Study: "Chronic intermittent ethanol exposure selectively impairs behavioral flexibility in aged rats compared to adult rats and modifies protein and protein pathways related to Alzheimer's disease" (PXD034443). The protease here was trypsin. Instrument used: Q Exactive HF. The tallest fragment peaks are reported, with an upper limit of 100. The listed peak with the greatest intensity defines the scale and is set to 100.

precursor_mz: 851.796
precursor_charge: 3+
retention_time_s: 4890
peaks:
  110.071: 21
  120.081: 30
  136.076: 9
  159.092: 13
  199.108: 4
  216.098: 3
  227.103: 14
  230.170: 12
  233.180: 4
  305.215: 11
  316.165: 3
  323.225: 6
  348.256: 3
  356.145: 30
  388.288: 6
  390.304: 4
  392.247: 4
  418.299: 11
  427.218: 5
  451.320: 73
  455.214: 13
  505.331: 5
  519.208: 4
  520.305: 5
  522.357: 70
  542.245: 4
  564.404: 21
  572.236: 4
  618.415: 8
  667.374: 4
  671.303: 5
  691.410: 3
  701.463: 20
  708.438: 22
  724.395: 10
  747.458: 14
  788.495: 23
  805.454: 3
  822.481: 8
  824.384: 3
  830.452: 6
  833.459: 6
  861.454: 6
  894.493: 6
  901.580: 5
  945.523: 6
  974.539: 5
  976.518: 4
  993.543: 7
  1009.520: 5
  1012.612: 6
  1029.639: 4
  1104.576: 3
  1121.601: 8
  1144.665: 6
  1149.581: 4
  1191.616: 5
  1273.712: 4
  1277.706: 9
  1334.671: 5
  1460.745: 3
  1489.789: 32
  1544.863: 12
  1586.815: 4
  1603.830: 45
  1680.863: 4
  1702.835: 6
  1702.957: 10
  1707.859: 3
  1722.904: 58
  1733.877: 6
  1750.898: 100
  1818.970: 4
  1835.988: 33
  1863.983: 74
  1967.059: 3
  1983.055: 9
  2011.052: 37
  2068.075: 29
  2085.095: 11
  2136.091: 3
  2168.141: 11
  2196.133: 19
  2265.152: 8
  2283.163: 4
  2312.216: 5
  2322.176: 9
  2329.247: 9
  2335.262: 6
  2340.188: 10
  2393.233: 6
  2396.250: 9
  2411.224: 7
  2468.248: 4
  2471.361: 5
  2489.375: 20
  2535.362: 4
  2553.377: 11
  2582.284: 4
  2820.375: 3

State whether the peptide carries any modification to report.
Yes, this peptide has a TMTpro tag on the N-terminus, oxidation on M5, deamidation on N6 and a TMTpro tag on K17.

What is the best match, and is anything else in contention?
(tmtpro)-ISIEM(ox)N(deam)GTLEDQLSHLK(tmtpro)
Posterior probability: 0.99
Also possible: n/a

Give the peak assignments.
451.32 -> y1 +K(tmtpro); 564.40 -> y2 +L; 701.46 -> y3 +H; 788.50 -> y4 +S; 901.58 -> y5 +L; 1029.64 -> y6 +Q; 1144.67 -> y7 +D; 1273.71 -> y8 +E; 1544.86 -> y11 +GTL; 830.45 -> y12(2+) +N(deam); 2136.09 -> y16; 418.30 -> b1 +(tmtpro)-I; 505.33 -> b2 +S; 618.42 -> b3 +I; 747.46 -> b4 +E; 894.49 -> b5 +M(ox); 1009.52 -> b6 +N(deam); 1012.61 -> y6-NH3; 945.52 -> b6-CH4SO; 1149.58 -> b8-H2O; 1460.75 -> b11-CH4SO; 390.30 -> a1; 2553.38 -> p; 110.07 -> imm H; 305.22 -> cleaved tag